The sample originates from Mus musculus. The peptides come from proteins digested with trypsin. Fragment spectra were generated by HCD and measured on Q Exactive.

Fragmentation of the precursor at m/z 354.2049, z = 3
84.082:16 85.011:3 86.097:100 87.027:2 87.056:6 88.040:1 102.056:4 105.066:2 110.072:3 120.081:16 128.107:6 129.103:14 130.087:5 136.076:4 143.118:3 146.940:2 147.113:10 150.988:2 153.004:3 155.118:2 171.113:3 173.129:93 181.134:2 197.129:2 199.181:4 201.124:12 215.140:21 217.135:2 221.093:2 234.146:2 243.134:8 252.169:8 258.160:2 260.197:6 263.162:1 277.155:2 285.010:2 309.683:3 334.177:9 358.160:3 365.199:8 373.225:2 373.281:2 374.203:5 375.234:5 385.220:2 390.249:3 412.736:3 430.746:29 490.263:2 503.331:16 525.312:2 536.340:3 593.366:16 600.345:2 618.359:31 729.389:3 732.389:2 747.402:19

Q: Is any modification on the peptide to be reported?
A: None.

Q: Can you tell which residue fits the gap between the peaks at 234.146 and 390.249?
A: The spacing comes out at 156.103. That corresponds to arginine (R), residue mass 156.101.

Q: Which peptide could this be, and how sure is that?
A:
#1 SILEDLRSK (very high, 99%)

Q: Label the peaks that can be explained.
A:
mz,ion
84.082,immonium K-NH3
86.097,immonium L/I
88.040,immonium D
102.056,immonium E
129.103,y1-H2O
130.087,y1-NH3
147.113,y1
173.129,a2
201.124,b2
215.140,int. LE-CO
234.146,y2
243.134,int. LE
252.169,y4++
309.683,y5++
358.160,int. LED
365.199,y6-H2O++
373.225,y3-NH3
374.203,y6++
385.220,int. DLR
390.249,y3
430.746,y7++
503.331,y4
600.345,y5-H2O
618.359,y5
729.389,y6-H2O
747.402,y6

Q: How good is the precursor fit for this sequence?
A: Theoretical m/z 354.2048; mass error +0.4 ppm.